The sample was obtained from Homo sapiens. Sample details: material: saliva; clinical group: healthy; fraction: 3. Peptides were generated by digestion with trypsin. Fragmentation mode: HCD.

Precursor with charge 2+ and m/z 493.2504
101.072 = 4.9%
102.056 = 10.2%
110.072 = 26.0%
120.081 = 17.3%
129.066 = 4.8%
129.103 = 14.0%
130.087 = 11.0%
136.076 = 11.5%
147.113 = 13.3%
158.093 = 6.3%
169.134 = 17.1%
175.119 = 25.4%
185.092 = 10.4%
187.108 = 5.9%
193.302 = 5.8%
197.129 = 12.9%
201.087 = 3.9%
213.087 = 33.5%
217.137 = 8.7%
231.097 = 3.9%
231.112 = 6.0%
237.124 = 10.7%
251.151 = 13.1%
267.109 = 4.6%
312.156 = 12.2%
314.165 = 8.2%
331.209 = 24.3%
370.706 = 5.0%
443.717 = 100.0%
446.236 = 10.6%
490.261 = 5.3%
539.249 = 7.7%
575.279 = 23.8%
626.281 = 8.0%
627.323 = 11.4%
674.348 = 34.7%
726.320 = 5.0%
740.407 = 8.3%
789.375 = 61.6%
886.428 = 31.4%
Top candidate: VPDVQ[Deamidated]DGVR (99%)
Theoretical neutral mass: 984.4876 Da; Mass error: -1.4 ppm; Protein: Plectin (PLEC, Q15149); Residues: 402-410; Precursor neutral mass: 984.486 Da; Order not shown by the fragments: G7-V8
Interpreted peaks: 175.119: y(1), 331.209: y(3), 446.236: y(4), 575.279: y(5), 674.348: y(6), 789.375: y(7), 886.428: y(8), 443.717: y(8)^2, 197.129: b(2), 312.156: b(3), 158.093: y(1)-NH3, 169.134: a(2), 185.092: PD-CO internal, 213.087: PD internal